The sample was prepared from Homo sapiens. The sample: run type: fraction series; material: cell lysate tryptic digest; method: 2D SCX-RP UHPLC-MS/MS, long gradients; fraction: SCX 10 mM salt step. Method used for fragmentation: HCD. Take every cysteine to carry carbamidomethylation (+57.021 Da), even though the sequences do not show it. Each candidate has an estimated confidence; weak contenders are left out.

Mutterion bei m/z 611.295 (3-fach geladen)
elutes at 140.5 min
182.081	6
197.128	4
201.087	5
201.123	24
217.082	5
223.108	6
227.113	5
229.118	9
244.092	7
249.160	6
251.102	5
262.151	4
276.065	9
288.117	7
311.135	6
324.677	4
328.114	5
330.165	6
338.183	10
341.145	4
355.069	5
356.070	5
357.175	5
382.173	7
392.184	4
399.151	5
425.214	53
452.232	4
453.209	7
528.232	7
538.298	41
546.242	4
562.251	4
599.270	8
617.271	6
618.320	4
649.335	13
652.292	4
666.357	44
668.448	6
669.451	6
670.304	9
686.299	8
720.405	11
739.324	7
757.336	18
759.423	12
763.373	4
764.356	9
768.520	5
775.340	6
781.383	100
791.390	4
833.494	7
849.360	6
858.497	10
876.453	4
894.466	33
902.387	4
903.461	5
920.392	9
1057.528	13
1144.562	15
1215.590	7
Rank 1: TVESEAASYLDQISRY
Probability correct: 99%
Chemical formula: C79H122N20O30; Theoretical neutral mass: 1830.8636 Da; Matched intensity: 74%; Cleavages seen: 13 of 15; Protein match: Proteasome activator complex subunit 3 (PSME3, P61289); Position in protein: 167-182; Order taken from the database: T1-V2, S4-E5
Peak labels: 182.081 [y1]; 201.087 [int EA]; 201.123 [b2]; 217.082 [int ES]; 223.108 [int SY-CO]; 229.118 [int VE]; 244.092 [int DQ]; 251.102 [int SY]; 288.117 [int SEA]; 324.677 [y5-H2O 2+]; 330.165 [b3]; 338.183 [y2]; 357.175 [int LDQ]; 392.184 [int YLD]; 425.214 [y3]; 528.232 [b5-H2O]; 538.298 [y4]; 546.242 [b5]; 599.270 [b6-H2O]; 617.271 [b6]; 649.335 [y5-NH3]; 666.357 [y5]; 670.304 [b7-H2O]; 757.336 [b8-H2O]; 763.373 [y6-H2O]; 764.356 [y6-NH3]; 775.340 [b8]; 781.383 [y6]; 876.453 [y7-H2O]; 894.466 [y7]; 920.392 [b9-H2O]; 1057.528 [y8]; 1144.562 [y9]; 1215.590 [y10]